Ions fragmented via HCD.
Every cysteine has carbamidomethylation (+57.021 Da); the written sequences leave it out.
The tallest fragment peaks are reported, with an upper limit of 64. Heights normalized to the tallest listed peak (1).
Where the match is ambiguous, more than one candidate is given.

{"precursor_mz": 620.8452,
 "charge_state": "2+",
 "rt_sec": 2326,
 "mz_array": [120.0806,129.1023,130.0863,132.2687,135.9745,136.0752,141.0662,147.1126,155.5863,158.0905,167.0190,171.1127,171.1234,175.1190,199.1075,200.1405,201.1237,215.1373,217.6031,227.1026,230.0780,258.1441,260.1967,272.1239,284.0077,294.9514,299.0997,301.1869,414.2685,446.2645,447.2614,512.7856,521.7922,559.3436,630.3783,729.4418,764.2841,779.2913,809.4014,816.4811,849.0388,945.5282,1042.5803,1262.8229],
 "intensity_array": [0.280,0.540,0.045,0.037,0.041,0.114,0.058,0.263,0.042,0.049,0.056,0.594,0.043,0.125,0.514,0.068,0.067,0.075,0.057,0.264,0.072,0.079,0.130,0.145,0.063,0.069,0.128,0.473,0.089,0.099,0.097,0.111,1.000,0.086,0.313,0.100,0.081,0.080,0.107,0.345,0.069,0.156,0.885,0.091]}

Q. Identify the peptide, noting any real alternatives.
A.
1. PTPESVAIGELK (prob. 0.99)

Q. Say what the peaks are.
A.
m/z 521.7922: y10^2
m/z 1042.5803: y10
m/z 171.1127: a2
m/z 129.1023: y1-18
m/z 199.1075: b2
m/z 816.4811: y8
m/z 630.3783: y6
m/z 227.1026: PE internal
m/z 147.1126: y1
m/z 945.5282: y9
m/z 260.1967: y2
m/z 512.7856: y10-18^2
m/z 729.4418: y7
m/z 446.2645: y4
m/z 559.3436: y5
m/z 258.1441: SVA internal
m/z 130.0863: y1-17

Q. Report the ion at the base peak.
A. Assignment for m/z 521.7922: y10^2, i.e. the last 10 residues (PESVAIGELK), charge 2+.

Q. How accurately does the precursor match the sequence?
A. Computed m/z 620.8428, giving +3.8 ppm error.

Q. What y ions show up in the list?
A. y1, y2, y4, y5, y6, y7, y8, y9 and y10.